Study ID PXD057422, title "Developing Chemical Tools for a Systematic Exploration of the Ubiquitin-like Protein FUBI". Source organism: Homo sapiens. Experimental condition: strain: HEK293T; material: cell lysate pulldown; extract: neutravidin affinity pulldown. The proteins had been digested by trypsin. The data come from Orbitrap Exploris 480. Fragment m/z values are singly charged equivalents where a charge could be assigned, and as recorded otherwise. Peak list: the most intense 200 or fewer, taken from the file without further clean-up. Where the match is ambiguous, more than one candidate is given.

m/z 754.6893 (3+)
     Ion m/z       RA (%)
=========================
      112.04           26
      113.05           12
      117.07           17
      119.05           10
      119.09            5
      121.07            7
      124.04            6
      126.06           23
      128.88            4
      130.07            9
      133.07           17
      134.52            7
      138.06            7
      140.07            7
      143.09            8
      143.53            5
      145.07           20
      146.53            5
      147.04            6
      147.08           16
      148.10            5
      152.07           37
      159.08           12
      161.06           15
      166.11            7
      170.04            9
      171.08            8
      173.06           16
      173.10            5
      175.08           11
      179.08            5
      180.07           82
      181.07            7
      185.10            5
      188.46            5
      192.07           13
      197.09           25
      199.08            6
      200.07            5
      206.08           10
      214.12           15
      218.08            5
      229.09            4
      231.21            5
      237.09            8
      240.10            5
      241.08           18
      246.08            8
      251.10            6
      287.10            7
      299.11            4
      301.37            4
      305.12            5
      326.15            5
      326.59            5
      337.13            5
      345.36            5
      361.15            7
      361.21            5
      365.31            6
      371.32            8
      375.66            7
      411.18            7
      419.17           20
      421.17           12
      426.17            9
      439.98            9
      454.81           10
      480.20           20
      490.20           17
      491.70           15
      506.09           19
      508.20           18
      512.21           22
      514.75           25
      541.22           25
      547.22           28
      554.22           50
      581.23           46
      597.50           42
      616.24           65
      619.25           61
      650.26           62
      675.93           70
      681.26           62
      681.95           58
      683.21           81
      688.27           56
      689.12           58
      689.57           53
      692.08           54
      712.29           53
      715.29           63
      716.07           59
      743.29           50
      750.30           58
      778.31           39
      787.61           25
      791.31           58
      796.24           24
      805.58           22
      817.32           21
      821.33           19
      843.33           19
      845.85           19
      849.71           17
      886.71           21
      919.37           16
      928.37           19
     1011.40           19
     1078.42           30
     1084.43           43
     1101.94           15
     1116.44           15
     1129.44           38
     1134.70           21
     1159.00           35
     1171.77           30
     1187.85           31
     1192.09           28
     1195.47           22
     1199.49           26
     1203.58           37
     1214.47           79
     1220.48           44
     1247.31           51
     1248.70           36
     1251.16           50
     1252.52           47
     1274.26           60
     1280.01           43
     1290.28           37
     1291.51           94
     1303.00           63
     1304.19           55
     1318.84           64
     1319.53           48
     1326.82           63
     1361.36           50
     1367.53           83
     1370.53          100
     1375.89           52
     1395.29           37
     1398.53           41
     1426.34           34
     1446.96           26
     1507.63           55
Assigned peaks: nothing assigned
Candidate peptides: unassigned
Neutral mass: 2261.046 Da